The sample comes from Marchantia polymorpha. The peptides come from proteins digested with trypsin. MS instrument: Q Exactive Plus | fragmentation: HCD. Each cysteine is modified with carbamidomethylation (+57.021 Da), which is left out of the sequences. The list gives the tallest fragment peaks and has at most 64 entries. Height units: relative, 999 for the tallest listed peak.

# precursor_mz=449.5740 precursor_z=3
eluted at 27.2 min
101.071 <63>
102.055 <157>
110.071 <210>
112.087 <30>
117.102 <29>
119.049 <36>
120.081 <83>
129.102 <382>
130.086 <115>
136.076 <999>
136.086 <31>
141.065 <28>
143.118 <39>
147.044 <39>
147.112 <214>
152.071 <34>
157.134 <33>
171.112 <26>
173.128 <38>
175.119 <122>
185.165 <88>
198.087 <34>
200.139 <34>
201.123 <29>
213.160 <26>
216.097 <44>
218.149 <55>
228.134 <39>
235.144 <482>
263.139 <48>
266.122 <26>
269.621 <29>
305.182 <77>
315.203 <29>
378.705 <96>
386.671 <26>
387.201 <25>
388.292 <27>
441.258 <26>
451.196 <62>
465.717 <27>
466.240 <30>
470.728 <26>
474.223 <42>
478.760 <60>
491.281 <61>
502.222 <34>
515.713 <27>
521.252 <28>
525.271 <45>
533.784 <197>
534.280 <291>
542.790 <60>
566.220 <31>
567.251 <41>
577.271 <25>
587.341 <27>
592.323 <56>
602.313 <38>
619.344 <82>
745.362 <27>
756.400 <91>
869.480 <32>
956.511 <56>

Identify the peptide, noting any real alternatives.
YVQSLHQSVSAK
Match confidence: firm, 99%

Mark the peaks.
147.112 y1; 218.149 y2; 305.182 y3; 491.281 y5; 619.344 y6; 756.400 y7; 378.705 y7^2+; 869.480 y8; 956.511 y9; 478.760 y9^2+; 542.790 y10^2+; 592.323 y11^2+; 263.139 b2; 129.102 y1-H2O; 130.086 y1-NH3; 200.139 y2-H2O; 201.123 y2-NH3; 602.313 y6-NH3; 533.784 y10-H2O^2+; 534.280 y10-NH3^2+; 235.144 a2; 198.087 int. QS-H2O; 216.097 int. QS; 228.134 int. VQ; 266.122 int. HQ; 466.240 int. QSLH; 101.071 immonium Q; 110.071 immonium H; 136.076 immonium Y

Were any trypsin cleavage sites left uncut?
Missed sites: 0.

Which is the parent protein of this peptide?
C3H1-type domain-containing protein (AXG93_2446s1180, A0A176W9I8), residues 45 to 56; the same sequence is also encoded elsewhere (other genes: 1).